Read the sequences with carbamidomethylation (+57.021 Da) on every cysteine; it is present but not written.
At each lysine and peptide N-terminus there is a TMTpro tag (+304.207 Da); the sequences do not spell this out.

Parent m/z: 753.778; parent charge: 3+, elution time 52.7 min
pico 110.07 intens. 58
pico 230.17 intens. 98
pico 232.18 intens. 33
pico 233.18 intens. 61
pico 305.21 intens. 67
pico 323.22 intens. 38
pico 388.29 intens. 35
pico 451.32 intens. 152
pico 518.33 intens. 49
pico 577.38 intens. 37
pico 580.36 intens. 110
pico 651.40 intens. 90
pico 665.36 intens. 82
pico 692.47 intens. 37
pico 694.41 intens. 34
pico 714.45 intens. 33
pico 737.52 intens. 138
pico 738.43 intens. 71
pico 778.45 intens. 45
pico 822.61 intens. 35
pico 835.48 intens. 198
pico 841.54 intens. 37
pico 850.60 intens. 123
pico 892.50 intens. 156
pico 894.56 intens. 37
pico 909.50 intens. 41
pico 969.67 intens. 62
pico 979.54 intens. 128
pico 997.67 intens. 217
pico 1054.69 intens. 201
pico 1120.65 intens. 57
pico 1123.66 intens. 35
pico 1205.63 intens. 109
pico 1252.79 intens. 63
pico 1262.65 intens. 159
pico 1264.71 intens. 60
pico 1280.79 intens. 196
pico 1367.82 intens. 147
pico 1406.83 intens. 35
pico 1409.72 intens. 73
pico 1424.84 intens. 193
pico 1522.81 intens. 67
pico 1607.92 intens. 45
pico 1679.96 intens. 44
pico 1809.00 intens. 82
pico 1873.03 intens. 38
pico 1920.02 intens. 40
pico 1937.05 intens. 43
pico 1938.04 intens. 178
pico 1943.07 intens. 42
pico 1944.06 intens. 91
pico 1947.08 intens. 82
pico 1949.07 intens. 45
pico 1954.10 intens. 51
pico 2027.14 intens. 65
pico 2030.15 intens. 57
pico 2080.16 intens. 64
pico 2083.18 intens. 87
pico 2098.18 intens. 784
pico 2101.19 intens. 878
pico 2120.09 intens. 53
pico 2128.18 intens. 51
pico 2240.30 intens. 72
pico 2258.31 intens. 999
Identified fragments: y1 +K (451.32), y2 +E (580.36), y3 +A (651.40), y4 +S (738.43), y5 +P (835.48), y6 +G (892.50), y7 +S (979.54), y9 +PE (1205.63), y10 +G (1262.65), y11 +F (1409.72), y12 +L (1522.81), b1 +K (737.52), b2 +L (850.60), b3 +F (997.67), b4 +G (1054.69), b6 +PE (1280.79), b7 +S (1367.82), b8 +G (1424.84), b11 +PSA (1679.96), b12 +E (1809.00), b8-18 (1406.83), a2 (822.61), a3 (969.67), a6 (1252.79), whole tag (305.21)
Proposed sequence: KLFGPESGPSAEK
Probability: 99%
Modifications: only the fixed ones
Formula: C84[13C]21H170N18[15N]6O29
Calculated mass: 2258.3092 Da
Matched intensity: 38%
Cleavages seen: 11 of 12
Order not fixed by the main ion series: P5-E6

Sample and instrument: Organism of origin: Rattus norvegicus. Enzyme used for proteolysis: trypsin. Measurements were performed with Q Exactive HF as the instrument.